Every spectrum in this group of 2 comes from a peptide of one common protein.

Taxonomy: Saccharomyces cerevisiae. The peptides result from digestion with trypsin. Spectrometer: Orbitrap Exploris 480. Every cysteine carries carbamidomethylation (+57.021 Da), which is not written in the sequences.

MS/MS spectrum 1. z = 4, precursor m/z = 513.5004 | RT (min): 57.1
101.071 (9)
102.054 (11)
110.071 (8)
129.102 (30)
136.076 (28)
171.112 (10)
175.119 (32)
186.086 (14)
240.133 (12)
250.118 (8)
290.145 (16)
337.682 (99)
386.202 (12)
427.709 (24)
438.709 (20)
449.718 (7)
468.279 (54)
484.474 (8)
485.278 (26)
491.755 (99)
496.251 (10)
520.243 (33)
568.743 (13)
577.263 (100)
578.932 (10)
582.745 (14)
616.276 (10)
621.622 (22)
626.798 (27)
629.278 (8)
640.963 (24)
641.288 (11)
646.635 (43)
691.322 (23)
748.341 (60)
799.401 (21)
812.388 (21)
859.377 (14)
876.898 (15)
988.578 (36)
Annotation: 101.071 = imm. Q | 102.054 = imm. E | 136.076 = imm. Y | 171.112 = b2 | 175.119 = y1 | 186.086 = int. GQ | 290.145 = y2 | 337.682 = y5++ | 386.202 = int. QEK | 438.709 = y7++ | 520.243 = y8++ | 577.263 = y9++ | 626.798 = y10++ | 646.635 = y16+++ | 691.322 = y11++ | 748.341 = y12++ | 799.401 = b7 | 812.388 = y13++
Peptide candidates:
  LGQEKNEVNYSDVREDR (prob. 0.99)

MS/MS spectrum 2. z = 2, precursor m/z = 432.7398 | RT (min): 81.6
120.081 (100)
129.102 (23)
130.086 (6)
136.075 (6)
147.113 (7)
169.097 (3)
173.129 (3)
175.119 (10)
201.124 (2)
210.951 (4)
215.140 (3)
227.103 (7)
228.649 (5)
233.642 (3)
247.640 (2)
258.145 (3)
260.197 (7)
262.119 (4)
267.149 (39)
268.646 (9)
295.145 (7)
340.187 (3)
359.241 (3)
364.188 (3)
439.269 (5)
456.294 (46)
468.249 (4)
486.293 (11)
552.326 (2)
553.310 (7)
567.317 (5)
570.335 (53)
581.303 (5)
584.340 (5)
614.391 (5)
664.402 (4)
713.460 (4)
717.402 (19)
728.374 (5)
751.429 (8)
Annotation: 120.081 = imm. F | 169.097 = int. PA | 175.119 = y1 | 228.649 = y4++ | 262.119 = int. FN | 267.149 = a2 | 295.145 = b2 | 359.241 = y3 | 439.269 = y4-NH3 | 456.294 = y4 | 553.310 = y5-NH3 | 570.335 = y5 | 717.402 = y6
Peptide candidates:
  FFNPAIR (prob. 0.99)

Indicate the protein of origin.
Peroxisomal catalase A (CTA1, P15202).

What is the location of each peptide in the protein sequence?
LGQEKNEVNYSDVREDR (4-20), FFNPAIR (380-386).

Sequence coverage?
24/515 residues (5%).